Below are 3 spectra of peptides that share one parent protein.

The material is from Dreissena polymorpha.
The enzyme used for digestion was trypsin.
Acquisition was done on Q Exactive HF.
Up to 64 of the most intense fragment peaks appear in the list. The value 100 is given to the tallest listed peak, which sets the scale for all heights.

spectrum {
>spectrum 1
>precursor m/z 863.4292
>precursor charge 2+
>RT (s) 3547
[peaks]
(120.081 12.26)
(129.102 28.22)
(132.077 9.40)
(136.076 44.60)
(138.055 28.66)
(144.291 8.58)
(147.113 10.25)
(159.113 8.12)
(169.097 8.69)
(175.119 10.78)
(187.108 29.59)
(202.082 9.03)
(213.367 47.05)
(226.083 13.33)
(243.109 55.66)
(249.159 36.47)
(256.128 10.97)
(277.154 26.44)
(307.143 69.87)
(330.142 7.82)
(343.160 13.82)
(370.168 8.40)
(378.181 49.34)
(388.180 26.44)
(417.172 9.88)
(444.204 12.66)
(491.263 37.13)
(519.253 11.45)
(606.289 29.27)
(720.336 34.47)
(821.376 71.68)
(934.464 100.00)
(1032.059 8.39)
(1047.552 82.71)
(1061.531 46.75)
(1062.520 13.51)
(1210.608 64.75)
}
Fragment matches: 147.113 (y1 +K), 307.143 (y2 +C[Carbamidomethyl]), 378.181 (y3 +A), 491.263 (y4 +L), 606.289 (y5 +D), 720.336 (y6 +N), 821.376 (y7 +T), 934.464 (y8 +L), 1047.552 (y9 +I), 1210.608 (y10 +Y), 187.108 (b2 +VS), 388.180 (b4 +SN), 129.102 (y1-H2O), 169.097 (b2-H2O), 256.128 (b3-H2O), 370.168 (b4-H2O), 159.113 (a2), 202.082 (internal SN), 243.109 (internal NQ), 249.159 (internal YI-CO), 277.154 (internal YI), 330.142 (internal SNQ), 343.160 (internal NDL), 417.172 (internal SSNQ), 519.253 (internal NQYI), 136.076 (immonium Y)
Peptide call: VSSNQYILTNDLAC[Carbamidomethyl]K (prob. 0.99)

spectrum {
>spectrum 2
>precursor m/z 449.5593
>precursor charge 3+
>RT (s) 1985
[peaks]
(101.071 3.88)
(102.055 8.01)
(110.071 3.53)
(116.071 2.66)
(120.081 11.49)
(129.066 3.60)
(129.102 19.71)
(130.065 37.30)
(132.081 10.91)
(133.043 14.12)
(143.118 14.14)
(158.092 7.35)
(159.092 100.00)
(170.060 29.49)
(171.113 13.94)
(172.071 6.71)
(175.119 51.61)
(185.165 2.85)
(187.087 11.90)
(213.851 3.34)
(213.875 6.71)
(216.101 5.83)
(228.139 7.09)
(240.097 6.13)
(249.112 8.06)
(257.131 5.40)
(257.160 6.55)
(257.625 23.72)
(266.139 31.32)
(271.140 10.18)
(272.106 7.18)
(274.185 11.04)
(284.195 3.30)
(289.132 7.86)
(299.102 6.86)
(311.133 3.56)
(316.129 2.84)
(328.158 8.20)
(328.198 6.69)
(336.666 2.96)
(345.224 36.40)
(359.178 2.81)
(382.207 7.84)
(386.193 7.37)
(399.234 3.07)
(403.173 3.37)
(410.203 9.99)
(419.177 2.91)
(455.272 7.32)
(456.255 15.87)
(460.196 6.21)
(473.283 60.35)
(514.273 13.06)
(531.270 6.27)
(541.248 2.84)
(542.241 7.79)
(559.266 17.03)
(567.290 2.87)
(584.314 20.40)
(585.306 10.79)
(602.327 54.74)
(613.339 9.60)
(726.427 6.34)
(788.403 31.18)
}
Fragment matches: 175.119 (y1 +R), 274.185 (y2 +V), 345.224 (y3 +A), 473.283 (y4 +Q), 602.327 (y5 +E), 788.403 (y6 +W), 289.132 (b2 +C[Carbamidomethyl]K), 403.173 (b3 +N), 460.196 (b4 +G), 559.266 (b5 +V), 158.092 (y1-NH3), 257.160 (y2-NH3), 328.198 (y3-NH3), 455.272 (y4-H2O), 456.255 (y4-NH3), 584.314 (y5-H2O), 386.193 (y6-NH3++), 272.106 (b2-NH3), 542.241 (b5-NH3), 133.043 (a1), 531.270 (a5), 143.118 (internal AV-CO), 171.113 (internal AV), 172.071 (internal NG), 271.140 (internal NGV), 316.129 (internal WE), 399.234 (internal KNGV), 101.071 (immonium Q), 102.055 (immonium E), 159.092 (immonium W)
Peptide call: C[Carbamidomethyl]KNGVWEQAVR (prob. 0.98)

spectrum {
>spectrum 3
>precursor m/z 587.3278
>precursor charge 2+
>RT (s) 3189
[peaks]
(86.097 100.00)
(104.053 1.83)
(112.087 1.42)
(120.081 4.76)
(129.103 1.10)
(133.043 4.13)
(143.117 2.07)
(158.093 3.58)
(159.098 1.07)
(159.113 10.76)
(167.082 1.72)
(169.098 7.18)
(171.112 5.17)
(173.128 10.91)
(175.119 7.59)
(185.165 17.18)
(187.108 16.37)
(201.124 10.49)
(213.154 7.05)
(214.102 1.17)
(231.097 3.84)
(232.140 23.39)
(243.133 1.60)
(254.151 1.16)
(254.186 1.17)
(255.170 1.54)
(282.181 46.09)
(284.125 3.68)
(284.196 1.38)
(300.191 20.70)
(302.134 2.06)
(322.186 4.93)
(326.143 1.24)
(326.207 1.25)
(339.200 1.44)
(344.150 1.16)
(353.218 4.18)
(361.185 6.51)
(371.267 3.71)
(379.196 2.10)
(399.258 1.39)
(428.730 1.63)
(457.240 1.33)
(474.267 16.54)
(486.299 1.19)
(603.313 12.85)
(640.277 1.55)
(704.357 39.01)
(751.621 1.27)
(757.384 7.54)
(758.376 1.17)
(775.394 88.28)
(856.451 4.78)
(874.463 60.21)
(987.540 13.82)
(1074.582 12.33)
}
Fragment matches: 175.119 (y1 +R), 232.140 (y2 +G), 361.185 (y3 +E), 474.267 (y4 +I), 603.313 (y5 +E), 704.357 (y6 +T), 775.394 (y7 +A), 874.463 (y8 +V), 987.540 (y9 +I), 1074.582 (y10 +S), 187.108 (b2 +VS), 300.191 (b3 +I), 399.258 (b4 +V), 158.093 (y1-NH3), 457.240 (y4-NH3), 757.384 (y7-H2O), 379.196 (y7-H2O++), 856.451 (y8-H2O), 428.730 (y8-H2O++), 169.098 (b2-H2O), 282.181 (b3-H2O), 159.113 (a2), 371.267 (a4), 143.117 (internal VA-CO), 171.112 (internal VA), 173.128 (internal SI-CO), 201.124 (internal SI), 231.097 (internal TE), 243.133 (internal EI), 284.125 (internal ATE-H2O), 284.196 (internal IVA), 302.134 (internal ATE), 86.097 (immonium L/I), 112.087 (immonium R-NH3), 159.098 (y1-NH3 13C)
Peptide call: VSIVATEIEGR (prob. 0.99)

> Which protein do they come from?
Sushi, von Willebrand factor type A, EGF and pentraxin domain-containing protein 1 (DPMN_153624, A0A9D4J685).

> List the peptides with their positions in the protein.
VSSNQYILTNDLACK (483-497), CKNGVWEQAVR (701-711), VSIVATEIEGR (818-828).

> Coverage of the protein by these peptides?
Sequence coverage: 37/1313 residues, 3%.